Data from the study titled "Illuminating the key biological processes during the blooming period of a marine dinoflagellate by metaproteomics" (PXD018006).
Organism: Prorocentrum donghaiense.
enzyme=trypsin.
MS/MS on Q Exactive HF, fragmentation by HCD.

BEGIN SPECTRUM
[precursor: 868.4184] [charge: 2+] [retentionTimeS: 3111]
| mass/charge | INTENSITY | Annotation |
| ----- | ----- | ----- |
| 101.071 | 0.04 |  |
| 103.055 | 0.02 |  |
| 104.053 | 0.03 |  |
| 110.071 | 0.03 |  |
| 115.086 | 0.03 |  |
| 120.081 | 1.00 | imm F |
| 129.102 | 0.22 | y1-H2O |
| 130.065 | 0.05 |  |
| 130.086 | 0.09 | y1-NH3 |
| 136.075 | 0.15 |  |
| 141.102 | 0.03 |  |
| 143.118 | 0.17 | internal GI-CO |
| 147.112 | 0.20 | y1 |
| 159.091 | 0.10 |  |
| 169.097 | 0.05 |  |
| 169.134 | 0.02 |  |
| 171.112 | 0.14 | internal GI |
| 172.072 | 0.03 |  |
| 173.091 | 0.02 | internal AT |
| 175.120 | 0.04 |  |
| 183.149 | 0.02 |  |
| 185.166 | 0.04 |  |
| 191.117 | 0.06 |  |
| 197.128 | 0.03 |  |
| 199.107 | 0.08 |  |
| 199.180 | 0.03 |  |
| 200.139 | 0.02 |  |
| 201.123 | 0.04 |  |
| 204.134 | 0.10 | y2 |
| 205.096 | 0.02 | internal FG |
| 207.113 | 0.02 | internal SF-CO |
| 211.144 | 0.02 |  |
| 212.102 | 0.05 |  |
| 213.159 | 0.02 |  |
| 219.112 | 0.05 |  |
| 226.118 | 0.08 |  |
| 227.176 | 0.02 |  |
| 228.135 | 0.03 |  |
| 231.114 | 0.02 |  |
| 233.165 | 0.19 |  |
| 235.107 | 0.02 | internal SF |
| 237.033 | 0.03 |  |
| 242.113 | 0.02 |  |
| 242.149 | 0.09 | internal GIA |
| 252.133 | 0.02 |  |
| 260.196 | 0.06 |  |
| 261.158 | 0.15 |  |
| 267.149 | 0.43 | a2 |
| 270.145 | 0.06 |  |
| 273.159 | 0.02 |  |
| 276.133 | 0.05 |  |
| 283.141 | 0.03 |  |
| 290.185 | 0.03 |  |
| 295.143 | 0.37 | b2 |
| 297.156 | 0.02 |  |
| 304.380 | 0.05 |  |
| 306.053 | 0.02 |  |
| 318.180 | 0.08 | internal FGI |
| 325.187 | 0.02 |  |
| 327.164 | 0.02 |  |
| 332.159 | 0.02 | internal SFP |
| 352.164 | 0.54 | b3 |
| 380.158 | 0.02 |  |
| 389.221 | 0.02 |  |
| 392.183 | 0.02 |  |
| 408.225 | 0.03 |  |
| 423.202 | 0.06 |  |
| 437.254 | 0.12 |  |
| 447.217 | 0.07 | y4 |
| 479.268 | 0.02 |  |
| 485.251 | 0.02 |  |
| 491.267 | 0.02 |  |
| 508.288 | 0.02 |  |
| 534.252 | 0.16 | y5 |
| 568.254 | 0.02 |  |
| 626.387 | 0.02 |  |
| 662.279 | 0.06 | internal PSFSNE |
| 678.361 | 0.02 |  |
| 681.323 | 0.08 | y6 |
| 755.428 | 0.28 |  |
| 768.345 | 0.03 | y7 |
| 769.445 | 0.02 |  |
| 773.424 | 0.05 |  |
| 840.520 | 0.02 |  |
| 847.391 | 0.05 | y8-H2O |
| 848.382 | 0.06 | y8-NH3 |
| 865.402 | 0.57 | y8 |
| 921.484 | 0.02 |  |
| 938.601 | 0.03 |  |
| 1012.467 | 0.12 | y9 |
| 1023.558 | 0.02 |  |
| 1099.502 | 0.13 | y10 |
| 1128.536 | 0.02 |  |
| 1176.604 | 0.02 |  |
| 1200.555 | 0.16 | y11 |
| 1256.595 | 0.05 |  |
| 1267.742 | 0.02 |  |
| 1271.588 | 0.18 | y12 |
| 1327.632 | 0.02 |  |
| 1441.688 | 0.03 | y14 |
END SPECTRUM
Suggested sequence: FFGIATSFPSFSNEGK
Reliability: 99%
Other candidates: nothing close
Mods: none; Formula: C82H114N18O24; Error: -1.8 ppm; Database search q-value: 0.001; Observed mass: 1734.822 Da; Order taken from the database: N13-E14